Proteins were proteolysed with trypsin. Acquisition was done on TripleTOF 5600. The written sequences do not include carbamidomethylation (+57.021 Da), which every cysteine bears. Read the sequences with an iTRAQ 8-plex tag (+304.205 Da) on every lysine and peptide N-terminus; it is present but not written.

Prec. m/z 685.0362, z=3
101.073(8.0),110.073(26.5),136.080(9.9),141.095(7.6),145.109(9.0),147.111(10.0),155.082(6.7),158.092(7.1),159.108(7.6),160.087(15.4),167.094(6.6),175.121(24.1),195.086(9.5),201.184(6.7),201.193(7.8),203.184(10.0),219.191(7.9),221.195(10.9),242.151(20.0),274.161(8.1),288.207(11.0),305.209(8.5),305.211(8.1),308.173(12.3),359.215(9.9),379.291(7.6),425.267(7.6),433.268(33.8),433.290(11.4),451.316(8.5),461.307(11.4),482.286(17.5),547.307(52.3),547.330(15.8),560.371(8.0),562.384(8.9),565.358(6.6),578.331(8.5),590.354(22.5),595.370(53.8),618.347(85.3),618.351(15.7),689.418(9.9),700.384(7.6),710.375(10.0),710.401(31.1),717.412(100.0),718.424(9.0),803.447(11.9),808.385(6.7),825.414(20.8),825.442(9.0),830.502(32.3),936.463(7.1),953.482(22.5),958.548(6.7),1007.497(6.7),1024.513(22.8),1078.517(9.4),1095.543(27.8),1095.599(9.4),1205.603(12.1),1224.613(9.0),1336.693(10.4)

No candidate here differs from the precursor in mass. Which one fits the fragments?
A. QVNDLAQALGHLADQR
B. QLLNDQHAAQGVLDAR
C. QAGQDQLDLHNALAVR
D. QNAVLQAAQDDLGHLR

D (QNAVLQAAQDDLGHLR). Matching the b and y ions to the spectrum gives 2 for A, 2 for B, 2 for C and 17 for D.

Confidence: 99%
Ion assignments: 110.073 = Imm-H, 158.092 = y1-NH3, 167.094 = internal GH-CO, 175.121 = y1, 195.086 = internal GH, 242.151 = internal LQ, 288.207 = y2, 305.211 = tag ion, 308.173 = internal LGH, 425.267 = y3, 433.268 = b1, 482.286 = y4, 547.307 = b2, 578.331 = y5-NH3, 590.354 = a3, 595.370 = y5, 618.351 = b3, 689.418 = a4, 700.384 = b4-NH3, 710.401 = y6, 717.412 = b4, 808.385 = y7-NH3, 825.414 = y7, 830.502 = b5, 936.463 = y8-NH3, 953.482 = y8, 958.548 = b6, 1007.497 = y9-NH3, 1024.513 = y9, 1078.517 = y10-NH3, 1095.543 = y10, 1205.603 = y11-H2O, 1336.693 = y12